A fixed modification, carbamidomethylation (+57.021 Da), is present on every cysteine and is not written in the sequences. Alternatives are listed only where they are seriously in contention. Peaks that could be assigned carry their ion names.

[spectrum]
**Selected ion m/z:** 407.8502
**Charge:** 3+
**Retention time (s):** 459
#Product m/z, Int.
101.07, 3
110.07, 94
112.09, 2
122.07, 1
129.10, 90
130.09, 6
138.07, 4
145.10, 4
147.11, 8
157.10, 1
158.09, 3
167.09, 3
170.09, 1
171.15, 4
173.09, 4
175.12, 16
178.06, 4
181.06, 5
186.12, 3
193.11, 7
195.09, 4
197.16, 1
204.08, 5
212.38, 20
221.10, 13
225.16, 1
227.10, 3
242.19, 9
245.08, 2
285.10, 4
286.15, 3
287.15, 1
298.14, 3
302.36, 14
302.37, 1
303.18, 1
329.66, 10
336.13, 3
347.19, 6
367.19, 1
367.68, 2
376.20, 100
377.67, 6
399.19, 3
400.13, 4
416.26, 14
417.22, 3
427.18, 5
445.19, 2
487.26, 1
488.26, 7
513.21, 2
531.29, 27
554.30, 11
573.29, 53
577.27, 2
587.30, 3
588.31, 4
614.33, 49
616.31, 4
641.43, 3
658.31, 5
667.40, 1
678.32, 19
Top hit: not identified

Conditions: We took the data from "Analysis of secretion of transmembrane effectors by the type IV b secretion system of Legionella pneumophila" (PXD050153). Source species: Legionella pneumophila. Protease used: trypsin. The mass spectrometer used was Q Exactive, with HCD as the fragmentation method.